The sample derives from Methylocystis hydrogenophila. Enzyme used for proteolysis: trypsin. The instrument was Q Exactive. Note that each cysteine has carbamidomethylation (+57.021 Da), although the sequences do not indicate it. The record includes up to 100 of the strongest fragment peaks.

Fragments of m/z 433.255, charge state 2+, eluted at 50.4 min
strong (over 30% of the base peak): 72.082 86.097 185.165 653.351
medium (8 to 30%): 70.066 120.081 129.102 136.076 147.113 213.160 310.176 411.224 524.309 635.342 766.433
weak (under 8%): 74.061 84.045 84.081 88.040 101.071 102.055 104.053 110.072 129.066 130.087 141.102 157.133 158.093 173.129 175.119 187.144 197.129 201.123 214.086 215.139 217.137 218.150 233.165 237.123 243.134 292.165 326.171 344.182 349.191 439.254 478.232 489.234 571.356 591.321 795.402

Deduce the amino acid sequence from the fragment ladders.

The precursor has m/z 433.255 and charge 2+, which gives a neutral mass of 864.495 Da.

The y series is read from the C-terminus and starts from water plus a proton (19.018):
y1 147.113: +128.095 = K
y2 310.176: +163.063 = Y
y3 411.224: +101.048 = T
y4 524.309: +113.085 = L/I
y5 653.351: +129.042 = E
y6 766.433: +113.082 = L/I
Step from the final y ion to the whole peptide (MH+): 99.07 = V

Peptide match VLELTYK; calc. mass 864.496 Da. The masses do not tell L from I, so that choice is not read from the ladders.

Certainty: secure, 99%
Ions assigned:
m/z 72.082: Imm-V
m/z 74.061: Imm-T
m/z 84.045: Imm-E-H2O
m/z 84.081: Imm-K-NH3
m/z 86.097: Imm-L/I
m/z 102.055: Imm-E
m/z 129.102: y1-H2O
m/z 130.087: y1-NH3
m/z 136.076: Imm-Y
m/z 147.113: y1
m/z 185.165: a2
m/z 187.144: internal-LT-CO
m/z 197.129: internal-LT-H2O
m/z 213.160: b2
m/z 215.139: internal-LT
m/z 243.134: internal-LE
m/z 292.165: y2-H2O
m/z 310.176: y2
m/z 326.171: internal-ELT-H2O
m/z 344.182: internal-ELT
m/z 411.224: y3
m/z 524.309: y4
m/z 635.342: y5-H2O
m/z 653.351: y5
m/z 766.433: y6
Likely also present: AGFIEMAK (2+, m/z 433.73): b2 129.066, y2 218.150, y3 349.191, y4 478.232, y5 591.321, y7 795.402